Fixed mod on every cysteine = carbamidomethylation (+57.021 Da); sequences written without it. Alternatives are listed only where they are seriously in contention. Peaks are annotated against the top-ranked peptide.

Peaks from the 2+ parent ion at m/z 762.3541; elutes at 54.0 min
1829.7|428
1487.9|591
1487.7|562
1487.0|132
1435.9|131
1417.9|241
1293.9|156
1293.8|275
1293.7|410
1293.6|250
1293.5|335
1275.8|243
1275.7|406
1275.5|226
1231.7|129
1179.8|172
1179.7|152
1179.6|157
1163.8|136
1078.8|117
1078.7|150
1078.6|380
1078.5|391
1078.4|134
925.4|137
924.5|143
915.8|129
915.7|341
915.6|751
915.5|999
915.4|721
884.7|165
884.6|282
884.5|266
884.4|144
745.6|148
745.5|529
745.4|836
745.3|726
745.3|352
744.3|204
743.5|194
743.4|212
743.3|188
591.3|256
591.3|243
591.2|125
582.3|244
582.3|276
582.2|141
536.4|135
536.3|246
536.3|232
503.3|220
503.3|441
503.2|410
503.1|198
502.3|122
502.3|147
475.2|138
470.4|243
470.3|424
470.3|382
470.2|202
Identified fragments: y5 (582.3), y6 +Y (745.4), y8 +GI (915.5), y9 +Y (1078.5), y10 +T (1179.8), y11 +N (1293.7), b5-H2O (591.3), b8-H2O (924.5)
Putative IDs:
- TENTYGIYTGYNK (confidence 0.90)
Molecular formula: C68H98N16O24 | Calculated monoisotopic mass: 1522.6940 Da | Precursor mass error: -0.2 ppm | Matched intensity: 19% | Backbone bonds with an ion: 6 of 12 | Cleavage: one end was not made by the enzyme

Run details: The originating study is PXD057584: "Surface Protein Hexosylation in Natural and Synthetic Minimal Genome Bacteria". Organisms in this study: Mycoplasmoides genitalium G37 and Mycoplasma mycoides subsp. capri str. GM12. The study tests whether the surface protein hexosylation system, which uses hexoses cleaved from exogenous oligosaccharides, is conserved in minimal-genome mycoplasmas, including the synthetic minimal bacterium JCVI-Syn3A. Membrane-enriched proteins were digested and analysed by LC-MS/MS to find hexosylated peptides and sites. Stationary-phase cells grown in SP4 with maltose, PBS-washed, osmotically lysed, membranes pelleted at 36,000 x g; Rapigest, reduction/alkylation, trypsin/Lys-C digest, C18 cleanup; nanoLC C18 on Orbitrap Velos Pro, top-18 CID DDA. Sample conditions: strain: JCVI-Syn3A; material: membrane-enriched cell fraction; genotype: synthetic minimal genome; medium: SP4 medium with 3 mg/mL maltose; time: stationary phase; extract: trypsin/Lys-C digest, C18 cleanup. The proteins were cleaved with trypsin. The instrument used was LTQ Orbitrap Velos Pro. Fragment m/z values are accurate only to about 0.5.